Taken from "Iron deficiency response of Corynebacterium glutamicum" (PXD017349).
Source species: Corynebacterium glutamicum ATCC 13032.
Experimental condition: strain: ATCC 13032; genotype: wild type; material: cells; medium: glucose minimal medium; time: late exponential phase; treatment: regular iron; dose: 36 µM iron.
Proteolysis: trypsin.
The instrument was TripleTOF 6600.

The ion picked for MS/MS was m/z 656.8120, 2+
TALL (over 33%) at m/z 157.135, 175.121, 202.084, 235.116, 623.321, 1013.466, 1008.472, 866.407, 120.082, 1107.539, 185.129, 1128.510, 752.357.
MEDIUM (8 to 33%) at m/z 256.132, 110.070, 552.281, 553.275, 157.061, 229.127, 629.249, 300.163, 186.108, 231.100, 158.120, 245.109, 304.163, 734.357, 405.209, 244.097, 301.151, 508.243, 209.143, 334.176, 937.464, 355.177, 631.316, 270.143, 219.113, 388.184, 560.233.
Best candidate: ALDFNEAFTER
Certainty: confident, 99%
Modifications: none
Formula: C58H85N15O20
Calculated monoisotopic mass: 1311.6095 Da
Explained intensity: 50%
Protein match: RNA 2-O ribose methyltransferase substrate binding domain-containing protein (cgR_1451, A0AB72VAS5)
Position in protein: 2-12
Measured neutral mass: 1311.609 Da
Labelled peaks:
F immonium	120.082
a2	157.135
y1	175.121
b2	185.129
internal AF	219.113
internal TE	231.100
y2	304.163
y3-NH3	388.184
y3	405.209
y4	552.281
y5	623.321
y6-H2O	734.357
y6	752.357
y7	866.407
y8	1013.466
y9	1128.510